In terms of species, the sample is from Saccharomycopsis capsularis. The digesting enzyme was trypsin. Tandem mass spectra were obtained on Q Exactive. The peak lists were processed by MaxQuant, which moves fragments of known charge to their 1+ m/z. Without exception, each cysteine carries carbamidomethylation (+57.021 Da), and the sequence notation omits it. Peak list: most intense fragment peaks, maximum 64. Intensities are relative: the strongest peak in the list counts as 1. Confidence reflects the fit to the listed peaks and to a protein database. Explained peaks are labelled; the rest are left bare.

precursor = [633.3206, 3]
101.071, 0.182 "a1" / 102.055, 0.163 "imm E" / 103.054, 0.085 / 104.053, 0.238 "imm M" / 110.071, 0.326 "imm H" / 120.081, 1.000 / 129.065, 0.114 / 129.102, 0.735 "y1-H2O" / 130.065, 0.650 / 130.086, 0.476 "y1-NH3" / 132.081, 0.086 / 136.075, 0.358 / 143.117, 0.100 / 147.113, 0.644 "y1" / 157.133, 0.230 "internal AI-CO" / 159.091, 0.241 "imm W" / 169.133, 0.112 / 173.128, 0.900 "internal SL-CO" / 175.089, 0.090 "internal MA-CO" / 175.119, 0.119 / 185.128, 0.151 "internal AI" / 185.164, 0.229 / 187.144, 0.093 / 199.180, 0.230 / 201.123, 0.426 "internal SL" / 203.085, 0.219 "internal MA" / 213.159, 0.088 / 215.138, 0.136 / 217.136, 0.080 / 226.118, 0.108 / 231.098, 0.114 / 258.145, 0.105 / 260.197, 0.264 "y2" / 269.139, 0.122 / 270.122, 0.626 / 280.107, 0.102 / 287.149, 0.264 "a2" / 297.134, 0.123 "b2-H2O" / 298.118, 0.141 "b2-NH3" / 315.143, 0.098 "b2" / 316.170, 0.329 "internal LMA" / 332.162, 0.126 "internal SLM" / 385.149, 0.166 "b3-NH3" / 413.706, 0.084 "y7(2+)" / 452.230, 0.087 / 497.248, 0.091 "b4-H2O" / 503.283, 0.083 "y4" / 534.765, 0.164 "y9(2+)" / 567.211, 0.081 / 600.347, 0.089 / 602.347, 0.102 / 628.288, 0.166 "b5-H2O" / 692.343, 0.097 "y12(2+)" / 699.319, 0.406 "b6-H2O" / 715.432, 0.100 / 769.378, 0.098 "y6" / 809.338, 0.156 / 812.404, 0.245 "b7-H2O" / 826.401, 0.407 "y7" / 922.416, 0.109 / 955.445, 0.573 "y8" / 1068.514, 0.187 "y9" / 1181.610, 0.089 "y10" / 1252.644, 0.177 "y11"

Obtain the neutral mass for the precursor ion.
First m/z − 1.00728, then × 3: 1896.940 Da.

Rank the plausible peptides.
QWSLMAIIEGHENEIK, high